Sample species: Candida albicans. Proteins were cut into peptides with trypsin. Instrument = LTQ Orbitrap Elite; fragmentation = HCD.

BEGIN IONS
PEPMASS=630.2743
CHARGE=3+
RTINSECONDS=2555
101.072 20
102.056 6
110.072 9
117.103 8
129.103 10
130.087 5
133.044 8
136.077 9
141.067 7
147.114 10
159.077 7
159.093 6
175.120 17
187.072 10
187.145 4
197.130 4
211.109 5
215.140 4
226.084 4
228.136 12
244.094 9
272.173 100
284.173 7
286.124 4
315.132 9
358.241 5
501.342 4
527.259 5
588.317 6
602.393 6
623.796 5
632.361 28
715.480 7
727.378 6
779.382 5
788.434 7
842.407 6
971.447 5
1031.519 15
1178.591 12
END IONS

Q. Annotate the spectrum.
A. 101.072 [imm. Q]; 129.103 [y1-H2O]; 147.114 [y1]; 187.072 [b2]; 315.132 [b3]; 110.072 [imm. H]; 133.044 [imm. C(cam)]; 284.173 [y2]; 159.077 [a2]; 842.407 [y7]; 102.056 [imm. E]; 727.378 [y6]; 527.259 [y4]; 130.087 [y1-NH3]; 971.447 [y8]

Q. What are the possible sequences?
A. ADQLC[+57.0215]NDTEN[+0.9840]SLNEHK
ID confidence: almost certain